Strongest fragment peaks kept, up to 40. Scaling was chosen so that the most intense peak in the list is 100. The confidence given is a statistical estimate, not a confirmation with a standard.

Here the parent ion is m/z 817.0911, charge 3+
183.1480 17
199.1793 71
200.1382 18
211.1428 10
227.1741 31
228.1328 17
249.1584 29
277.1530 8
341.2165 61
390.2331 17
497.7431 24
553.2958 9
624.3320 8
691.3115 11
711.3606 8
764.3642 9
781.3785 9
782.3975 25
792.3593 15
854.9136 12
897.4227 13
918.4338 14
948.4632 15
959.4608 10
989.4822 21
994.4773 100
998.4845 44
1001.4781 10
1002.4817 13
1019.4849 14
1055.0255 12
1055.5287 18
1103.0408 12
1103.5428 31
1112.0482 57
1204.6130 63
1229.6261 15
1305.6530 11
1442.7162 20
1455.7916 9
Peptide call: IINITSVHEHTPLPDASAYTAAK
Est. probability: 99%
Formula: C109H173N29O35
Intensity explained: 82%
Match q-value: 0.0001
Measured neutral mass: 2448.251 Da
Fragment matches: y4 (390.2331) | y5 (553.2958) | y5^2 (277.1530) | y6 (624.3320) | y7 (711.3606) | y8 (782.3975) | y9 (897.4227) | y10 (994.4773) | y10^2 (497.7431) | y12 (1204.6130) | y13 (1305.6530) | y14 (1442.7162) | y16^2 (854.9136) | y19^2 (998.4845) | y20^2 (1055.0255) | y21^2 (1112.0482) | b2 (227.1741) | b3 (341.2165) | b13 (1455.7916) | y2-H2O (200.1382) | y19-H2O^2 (989.4822) | y21-H2O^2 (1103.0408) | y21-NH3^2 (1103.5428) | a2 (199.1793) | int(PL-CO) (183.1480) | int(PL) (211.1428) | int(IN) (228.1328) | y20^2 13C (1055.5287)

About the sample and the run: Enzymatic digestion was performed using trypsin. Fragmentation was carried out by HCD, with Orbitrap Fusion Lumos as the instrument.